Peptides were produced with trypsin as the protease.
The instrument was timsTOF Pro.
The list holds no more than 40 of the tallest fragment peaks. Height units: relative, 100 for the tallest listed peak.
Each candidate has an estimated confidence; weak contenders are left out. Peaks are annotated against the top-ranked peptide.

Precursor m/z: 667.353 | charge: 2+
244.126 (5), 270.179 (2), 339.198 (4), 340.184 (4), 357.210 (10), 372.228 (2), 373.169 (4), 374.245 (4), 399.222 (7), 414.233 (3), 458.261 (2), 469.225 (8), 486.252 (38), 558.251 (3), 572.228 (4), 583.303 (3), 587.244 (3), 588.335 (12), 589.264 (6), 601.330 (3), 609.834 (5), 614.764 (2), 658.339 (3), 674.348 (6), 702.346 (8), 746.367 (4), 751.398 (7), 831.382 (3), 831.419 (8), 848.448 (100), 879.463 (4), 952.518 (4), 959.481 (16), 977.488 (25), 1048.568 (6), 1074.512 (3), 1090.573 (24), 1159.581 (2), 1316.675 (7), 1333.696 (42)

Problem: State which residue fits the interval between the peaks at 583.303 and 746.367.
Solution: The gap is 163.064, which matches tyrosine (Y), residue mass 163.063.

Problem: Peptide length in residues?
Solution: Residue count: 11.

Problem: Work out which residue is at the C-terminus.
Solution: K (lysine).

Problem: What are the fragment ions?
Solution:
| m/z | ion |
|---|---|
| 374.245 | y3+ |
| 588.335 | y5+ |
| 751.398 | y6+ |
| 848.448 | y7+ |
| 977.488 | y8+ |
| 1090.573 | y9+ |
| 609.834 | y10++ |
| 244.126 | b2+ |
| 357.210 | b3+ |
| 486.252 | b4+ |
| 583.303 | b5+ |
| 746.367 | b6+ |
| 1074.512 | b9+ |
| 831.419 | y7-NH3+ |
| 959.481 | y8-H2O+ |
| 601.330 | y10-NH3++ |
| 339.198 | b3-H2O+ |
| 340.184 | b3-NH3+ |
| 469.225 | b4-NH3+ |
| 458.261 | a4+ |
| 658.339 | prec-H2O++ |
| 1333.696 | prec+ |
| 702.346 | internal PYVDNL |

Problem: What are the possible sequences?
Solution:
#1 DKLEPYVDNLK - 0.99

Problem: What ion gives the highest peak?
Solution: That's y7+ at m/z 848.448, in other words the last 7 residues (PYVDNLK), charge 1+.

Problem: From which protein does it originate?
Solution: Apolipoprotein A-I-like (A0A8C2CD53, Cyprinus carpio), residues 127 to 137 (not unique: other genes encoding it, 8).

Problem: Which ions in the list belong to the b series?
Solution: b2, b3, b4, b5, b6 and b9.

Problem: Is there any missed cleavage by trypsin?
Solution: The number of missed sites is 1: after K2.